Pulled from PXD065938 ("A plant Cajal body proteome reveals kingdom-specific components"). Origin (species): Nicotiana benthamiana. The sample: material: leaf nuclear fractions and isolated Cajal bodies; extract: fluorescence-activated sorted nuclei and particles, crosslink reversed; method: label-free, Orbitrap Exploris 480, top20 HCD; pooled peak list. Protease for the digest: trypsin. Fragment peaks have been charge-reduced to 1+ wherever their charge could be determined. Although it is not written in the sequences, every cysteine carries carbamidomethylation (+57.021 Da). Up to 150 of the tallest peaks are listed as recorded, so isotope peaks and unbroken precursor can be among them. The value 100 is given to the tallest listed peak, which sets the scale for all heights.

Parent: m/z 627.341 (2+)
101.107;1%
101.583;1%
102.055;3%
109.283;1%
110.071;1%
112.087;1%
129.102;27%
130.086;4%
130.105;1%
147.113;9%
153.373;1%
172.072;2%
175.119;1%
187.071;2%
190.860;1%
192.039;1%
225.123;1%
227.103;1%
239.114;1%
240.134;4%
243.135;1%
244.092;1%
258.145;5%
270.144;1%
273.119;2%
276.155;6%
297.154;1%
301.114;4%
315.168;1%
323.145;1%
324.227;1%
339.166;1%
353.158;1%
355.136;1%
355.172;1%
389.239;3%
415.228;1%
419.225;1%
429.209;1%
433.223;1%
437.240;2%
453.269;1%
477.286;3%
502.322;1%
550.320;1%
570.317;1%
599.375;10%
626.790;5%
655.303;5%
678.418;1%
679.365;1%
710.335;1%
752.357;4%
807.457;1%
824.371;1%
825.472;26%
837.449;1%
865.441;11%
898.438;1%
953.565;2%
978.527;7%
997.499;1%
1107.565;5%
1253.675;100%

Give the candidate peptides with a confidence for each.
GGGEKPEPLLEK 99%

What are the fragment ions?
y_1+ (147.113), y_2+ (276.155), y_3+ (389.239), y_4+ (502.322), y_5+ (599.375), y_7+ (825.472), y_8+ (953.565), y_8++ (477.286), y_10++ (570.317), b_3+ (172.072), b_4+ (301.114), b_5+ (429.209), b_7+ (655.303), b_8+ (752.357), b_9+ (865.441), b_9++ (433.223), b_10+ (978.527), b_11+ (1107.565), y_1-H2O+ (129.102), y_1-NH3+ (130.086), y_2-H2O+ (258.145), y_7-H2O+ (807.457), a_4+ (273.119), a_9+ (837.449), p+ (1253.675), int(GE) (187.071), int(LE-H2O) (225.123), int(PE) (227.103), int(LE) (243.135), int(GGE) (244.092), int(GEK-H2O) (297.154), int(GEK) (315.168), int(PLL) (324.227), int(PEPL) (437.240), int(EPLL) (453.269), int(PEPLL) (550.320), int(PEPLLE) (679.365), immonium K (101.107), immonium E (102.055), y_1-H2O+ iso1 (130.105)

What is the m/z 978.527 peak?
That's b_10+ at m/z 978.527, in other words the first 10 residues (GGGEKPEPLL), charge 1+.

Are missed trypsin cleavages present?
Zero missed sites.

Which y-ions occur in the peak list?
y1, y2, y3, y4, y5, y7, y8 and y10.

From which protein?
Pre-mRNA-processing factor 17 (LOC104237457, A0A1U7XSP7, Nicotiana sylvestris), residues 241 to 252 (other genes whose proteins hold it: 1).